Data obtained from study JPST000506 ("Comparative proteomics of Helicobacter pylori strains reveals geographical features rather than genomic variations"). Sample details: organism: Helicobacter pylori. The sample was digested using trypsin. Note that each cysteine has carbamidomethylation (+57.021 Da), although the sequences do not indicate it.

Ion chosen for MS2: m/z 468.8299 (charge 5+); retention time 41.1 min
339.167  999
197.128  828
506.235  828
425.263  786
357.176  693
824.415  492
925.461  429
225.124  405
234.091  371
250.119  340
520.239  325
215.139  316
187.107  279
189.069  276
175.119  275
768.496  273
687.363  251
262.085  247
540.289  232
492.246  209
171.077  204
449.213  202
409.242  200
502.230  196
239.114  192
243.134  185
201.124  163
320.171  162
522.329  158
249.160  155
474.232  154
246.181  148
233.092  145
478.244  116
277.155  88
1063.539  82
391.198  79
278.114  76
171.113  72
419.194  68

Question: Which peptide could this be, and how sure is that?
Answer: EINYLSVCTPTHTHFDHIR
Assignment confidence: 0.99

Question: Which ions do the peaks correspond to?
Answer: 175.119 [y1] | 187.107 [internal SV] | 201.124 [internal LS] | 215.139 [a2] | 225.124 [b2-18] | 234.091 [internal CT-28] | 239.114 [internal TH] | 243.134 [b2] | 249.160 [internal YL-28] | 250.119 [internal NY-28] | 262.085 [internal CT] | 277.155 [internal YL] | 278.114 [internal NY] | 339.167 [b3-18] | 357.176 [b3] | 391.198 [internal INY] | 425.263 [y3] | 492.246 [a4] | 502.230 [b4-18] | 520.239 [b4] | 540.289 [y4] | 687.363 [y5] | 824.415 [y6] | 925.461 [y7]
Likely co-fragmented peptide: RYEGINSHNLYLYVK [z=4] - 246.181 [y2] | 320.171 [b2] | 409.242 [y3] | 449.213 [b3] | 506.235 [b4] | 522.329 [y4]